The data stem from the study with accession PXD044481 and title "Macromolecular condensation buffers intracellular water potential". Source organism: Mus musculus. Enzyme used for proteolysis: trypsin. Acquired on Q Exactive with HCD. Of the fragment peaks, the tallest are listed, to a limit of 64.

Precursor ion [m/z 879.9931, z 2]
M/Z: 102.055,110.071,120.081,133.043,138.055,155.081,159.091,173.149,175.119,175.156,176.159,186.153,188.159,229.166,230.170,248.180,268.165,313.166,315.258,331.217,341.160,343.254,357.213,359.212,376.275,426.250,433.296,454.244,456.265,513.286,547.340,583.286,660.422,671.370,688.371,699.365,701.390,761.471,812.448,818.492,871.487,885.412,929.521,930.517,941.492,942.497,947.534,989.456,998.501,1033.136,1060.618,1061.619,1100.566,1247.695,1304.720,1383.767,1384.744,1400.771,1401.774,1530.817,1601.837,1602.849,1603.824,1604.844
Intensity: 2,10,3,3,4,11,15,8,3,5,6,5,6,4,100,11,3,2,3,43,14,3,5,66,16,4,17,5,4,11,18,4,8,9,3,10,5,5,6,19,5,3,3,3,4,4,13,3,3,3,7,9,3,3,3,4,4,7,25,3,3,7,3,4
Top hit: [+229.1629]-EPGWLEGTLNGK[+229.1629] (very strong, 99%)
Modifications: a TMT 6/10/11-plex tag on the N-terminus and a TMT 6/10/11-plex tag on K12 | Elemental formula: C74[13C]8H129N17[15N]2O23 | Calculated monoisotopic mass: 1757.9718 Da | Explained intensity: 70% | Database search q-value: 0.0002 | Order not fixed by the main ion series: none
Peak identities: 102.055 is immonium E | 155.081 is int(PG) | 159.091 is immonium W | 230.170 is intact tag | 331.217 is a1 | 341.160 is int(PGW) | 359.212 is b1 | 376.275 is y1 | 433.296 is y2 | 454.244 is int(PGWL) | 456.265 is b2 | 513.286 is b3 | 547.340 is y3 | 583.286 is int(PGWLE) | 660.422 is y4 | 671.370 is a4 | 699.365 is b4 | 761.471 is y5 | 812.448 is b5 | 818.492 is y6 | 929.521 is y7-H2O | 930.517 is y7-H2O 13C | 941.492 is b6 | 942.497 is b6 13C | 947.534 is y7 | 1060.618 is y8 | 1400.771 is y11